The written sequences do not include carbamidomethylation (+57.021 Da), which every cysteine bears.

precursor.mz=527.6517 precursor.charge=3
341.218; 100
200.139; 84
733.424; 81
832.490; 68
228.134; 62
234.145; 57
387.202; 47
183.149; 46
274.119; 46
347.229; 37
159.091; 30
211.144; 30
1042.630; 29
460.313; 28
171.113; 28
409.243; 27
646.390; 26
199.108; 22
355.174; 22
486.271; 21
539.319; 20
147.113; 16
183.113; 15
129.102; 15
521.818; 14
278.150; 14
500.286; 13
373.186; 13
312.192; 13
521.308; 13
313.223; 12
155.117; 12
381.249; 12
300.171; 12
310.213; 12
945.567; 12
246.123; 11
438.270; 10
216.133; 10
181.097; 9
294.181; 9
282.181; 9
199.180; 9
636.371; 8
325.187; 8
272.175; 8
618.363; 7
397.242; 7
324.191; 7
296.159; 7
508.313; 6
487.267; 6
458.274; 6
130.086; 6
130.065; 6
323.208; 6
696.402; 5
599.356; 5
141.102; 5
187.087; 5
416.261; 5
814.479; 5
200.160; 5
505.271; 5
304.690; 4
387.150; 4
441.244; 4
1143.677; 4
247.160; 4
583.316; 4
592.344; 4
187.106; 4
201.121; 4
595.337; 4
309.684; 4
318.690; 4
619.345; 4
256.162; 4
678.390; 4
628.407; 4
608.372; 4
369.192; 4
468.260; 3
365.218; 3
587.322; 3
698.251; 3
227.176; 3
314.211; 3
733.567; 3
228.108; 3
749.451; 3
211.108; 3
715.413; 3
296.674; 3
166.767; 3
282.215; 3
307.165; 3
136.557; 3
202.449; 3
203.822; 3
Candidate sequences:
#1 NLLPTPIVSWLISK 0.99
Elemental formula: C76H125N17O19
Mass error: -0.3 ppm
Explained intensity: 87%
Bond coverage: 12 of 13
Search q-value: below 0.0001
From protein: Flavin-containing monooxygenase 1 (Fmo1, P50285)
Taxon: Mus musculus
Residues the ladder does not order: N1-L2
Peak labels: y1-H2O (129.102), y1-NH3 (130.086), y1 (147.113), imm. W (159.091), internal PT-CO (171.113), internal PT-H2O (181.097), internal IS-H2O (183.113), internal LP-CO (183.149), internal VS (187.106), internal PT (199.108), internal LL-CO (199.180), a2 (200.139), internal IS (201.121), b2-NH3 (211.108), internal LP (211.144), y2-H2O (216.133), internal LL (227.176), b2 (228.134), y2 (234.145), internal SW-CO (246.123), internal WL-CO (272.175), internal SW (274.119), internal PTP-H2O (278.150), internal LPT-H2O (294.181), internal PTP (296.159), internal WL (300.171), internal PIV (310.213), internal LPT (312.192), a3 (313.223), b3-H2O (323.208), b3-NH3 (324.191), b3 (341.218), y3 (347.229), internal VSW-H2O (355.174), internal SWL-H2O (369.192), internal VSW (373.186), internal SWL (387.202), internal PIVS (397.242), internal LPTP (409.243), b4 (438.270), y4 (460.313), internal IVSW (486.271), internal SWLI (500.286), internal PTPIV (508.313), b5-H2O (521.308), y9++ (521.818), b5 (539.319), a6 (608.372), b6-H2O (618.363), b6-NH3 (619.345), b6 (636.371), y5 (646.390), y6-H2O (715.413), y6 (733.424), b7 (749.451), y7-H2O (814.479), y7 (832.490), y8 (945.567), y9 (1042.630), y10 (1143.677)

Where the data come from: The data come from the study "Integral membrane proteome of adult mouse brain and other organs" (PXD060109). This one is from Mus musculus. Sample conditions: genotype: wild type; material: kidney; extract: integral membrane fraction (carbonate-extracted); time: adult. The protein sample was treated with trypsin for digestion.